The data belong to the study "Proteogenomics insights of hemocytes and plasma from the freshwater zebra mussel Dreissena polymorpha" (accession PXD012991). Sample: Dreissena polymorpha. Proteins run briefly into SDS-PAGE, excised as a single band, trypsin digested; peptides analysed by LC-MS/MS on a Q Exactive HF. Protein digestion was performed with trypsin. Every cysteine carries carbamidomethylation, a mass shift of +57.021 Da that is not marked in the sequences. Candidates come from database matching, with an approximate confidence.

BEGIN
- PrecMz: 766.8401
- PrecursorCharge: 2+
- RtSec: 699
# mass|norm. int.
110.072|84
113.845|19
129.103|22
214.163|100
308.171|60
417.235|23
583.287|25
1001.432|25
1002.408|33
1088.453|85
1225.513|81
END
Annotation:
- y5, 583.287
- y9, 1001.432
- y10 +S, 1088.453
- y11 +H, 1225.513
- b3 +LGH, 308.171
- H immonium, 110.072
ID: LGHHSTSDDSSAYR (90%)
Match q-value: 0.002 | Protein's organism: Dreissena polymorpha | Order not shown by the fragments: L1-H3, T6-D9, S10-R14